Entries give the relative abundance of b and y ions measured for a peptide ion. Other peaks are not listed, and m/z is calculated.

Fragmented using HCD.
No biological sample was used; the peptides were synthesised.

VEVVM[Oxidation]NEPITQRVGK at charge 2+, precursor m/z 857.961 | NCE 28
[229.1183 38] [b(2)]
[328.1867 50] [b(3)]
[459.3038 8] [y(4)]
[587.3624 9] [y(5)]
[644.8375 12] [y(11)^2+]
[688.4100 14] [y(6)]
[694.3718 31] [y(12)^2+]
[743.9059 33] [y(13)^2+]
[808.4272 9] [y(14)^2+]
[898.5469 100] [y(8)]
[1141.6324 14] [y(10)]
[1288.6678 19] [y(11)]

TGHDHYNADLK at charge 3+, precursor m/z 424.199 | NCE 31
[147.1128 69] [y(1)]
[159.0764 22] [b(2)]
[260.1969 100] [y(2)]
[274.6142 9] [b(5)^2+]
[296.1353 19] [b(3)]
[356.1459 12] [b(6)^2+]
[375.2238 10] [y(3)]
[411.1623 11] [b(4)]
[413.1674 42] [b(7)^2+]
[446.2609 9] [y(4)]
[448.6859 12] [b(8)^2+]
[488.2302 11] [y(8)^2+]
[506.1994 48] [b(9)^2+]
[548.2212 25] [b(5)]
[556.7596 8] [y(9)^2+]
[560.3038 13] [y(5)]
[585.2703 19] [y(10)^2+]
[723.3672 16] [y(6)]
[1011.3915 13] [b(9)]

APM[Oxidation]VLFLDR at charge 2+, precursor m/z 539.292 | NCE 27
[169.0972 7] [b(2)]
[175.1190 8] [y(1)]
[290.1459 4] [y(2)]
[316.1326 6] [b(3)]
[403.2299 7] [y(3)]
[415.2010 10] [b(4)]
[455.2468 8] [y(7)^2+]
[503.7731 100] [y(8)^2+]
[528.2850 8] [b(5)]
[550.2984 28] [y(4)]
[663.3824 37] [y(5)]
[675.3535 2] [b(6)]
[762.4509 27] [y(6)]
[788.4375 1] [b(7)]
[903.4645 2] [b(8)]
[909.4863 19] [y(7)]
[1006.5390 1] [y(8)]